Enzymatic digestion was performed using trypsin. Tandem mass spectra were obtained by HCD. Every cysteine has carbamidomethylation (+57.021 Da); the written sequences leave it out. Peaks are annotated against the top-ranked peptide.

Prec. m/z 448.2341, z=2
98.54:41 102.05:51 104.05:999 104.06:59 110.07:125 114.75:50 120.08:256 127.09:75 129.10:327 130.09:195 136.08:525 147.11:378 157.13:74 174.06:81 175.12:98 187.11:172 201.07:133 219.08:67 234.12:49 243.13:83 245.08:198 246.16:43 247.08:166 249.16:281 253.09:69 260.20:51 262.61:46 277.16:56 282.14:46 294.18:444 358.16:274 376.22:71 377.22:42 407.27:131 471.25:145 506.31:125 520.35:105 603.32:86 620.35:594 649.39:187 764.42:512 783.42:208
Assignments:
mz,ion
102.05,Imm-E
104.05,Imm-M
120.08,Imm-F
129.10,y1-H2O
130.09,y1-NH3
147.11,y1
219.08,a2
243.13,int EL
245.08,int DE
247.08,b2
277.16,y2-NH3
294.18,y2
358.16,int DEL
407.27,y3
471.25,int DELL
520.35,y4
649.39,y5
764.42,y6
Candidate sequences:
1. MDELLFK, 0.99
Modified residues: none
Theoretical neutral mass: 894.4521 Da
Precursor mass error: +1.7 ppm
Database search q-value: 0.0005
Residues whose order the peaks leave open: none